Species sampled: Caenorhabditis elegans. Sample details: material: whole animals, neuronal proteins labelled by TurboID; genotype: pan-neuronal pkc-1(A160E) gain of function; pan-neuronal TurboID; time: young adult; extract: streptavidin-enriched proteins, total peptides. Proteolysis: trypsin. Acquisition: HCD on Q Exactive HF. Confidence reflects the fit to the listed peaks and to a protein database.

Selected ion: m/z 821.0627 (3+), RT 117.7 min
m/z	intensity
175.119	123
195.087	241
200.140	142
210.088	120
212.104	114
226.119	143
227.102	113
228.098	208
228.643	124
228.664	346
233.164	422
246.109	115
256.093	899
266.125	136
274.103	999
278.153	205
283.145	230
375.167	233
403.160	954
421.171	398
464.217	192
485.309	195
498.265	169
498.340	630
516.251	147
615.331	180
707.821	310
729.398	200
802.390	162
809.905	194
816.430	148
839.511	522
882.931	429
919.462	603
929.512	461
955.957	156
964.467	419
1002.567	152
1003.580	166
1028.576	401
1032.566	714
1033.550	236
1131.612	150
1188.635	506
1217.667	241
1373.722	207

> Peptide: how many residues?
22 residues long.

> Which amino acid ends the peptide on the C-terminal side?
K, lysine.

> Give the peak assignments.
278.153 y2, 464.217 y4, 919.462 y8, 1131.612 y10, 1188.635 y11, 1373.722 y13, 882.931 y16^2+, 964.467 y17^2+, 274.103 b3, 421.171 b4, 802.390 y7-18, 955.957 y17-17^2+, 256.093 b3-18, 403.160 b4-18, 516.251 b5-18, 246.109 a3

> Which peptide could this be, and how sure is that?
DGTFIYFEDNAGVIVNNKGEMK
Match confidence: 0.99
Other candidates: none found

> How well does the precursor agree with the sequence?
Error in ppm: +1.3 (calculated m/z 821.0617).

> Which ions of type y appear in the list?
y2, y4, y8, y10, y11, y13, y16 and y17.

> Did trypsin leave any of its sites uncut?
Total missed: 1 (after K18).